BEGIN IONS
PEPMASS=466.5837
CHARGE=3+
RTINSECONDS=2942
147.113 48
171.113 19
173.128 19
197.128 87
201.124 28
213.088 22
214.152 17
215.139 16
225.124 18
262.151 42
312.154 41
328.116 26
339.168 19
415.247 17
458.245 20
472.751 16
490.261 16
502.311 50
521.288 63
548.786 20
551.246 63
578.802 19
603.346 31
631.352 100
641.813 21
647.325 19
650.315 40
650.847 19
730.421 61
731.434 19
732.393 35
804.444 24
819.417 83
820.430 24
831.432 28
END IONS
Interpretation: QIDPDVVEAQRK
Confidence: very strong
PTMs: none; Molecular formula: C59H100N18O21; Calculated monoisotopic mass: 1396.7310 Da; Matched intensity: 51%; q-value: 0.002; Protein: Deubiquitinating protein VCPIP1 (Vcpip1, Q8CDG3); Position in protein: 1095-1106; Protein's organism: Mus musculus; Neutral mass: 1396.729 Da; Order not fixed by the main ion series: Q1-I2, P4-D5, A9-R11
Annotated peaks:
147.113,y1+
213.088,DP internal
214.152,a2+
225.124,b2-NH3+
312.154,PDV internal
328.116,DPD internal
339.168,b3-H2O+
415.247,y7++
502.311,y4+
521.288,y9++
551.246,b5-H2O+
578.802,y10++
631.352,y5+
650.315,b6-H2O+
730.421,y6+

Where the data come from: The biological source of the sample is Mus musculus. The proteins underwent trypsin digestion. Run on Orbitrap Exploris 480, fragmented with HCD.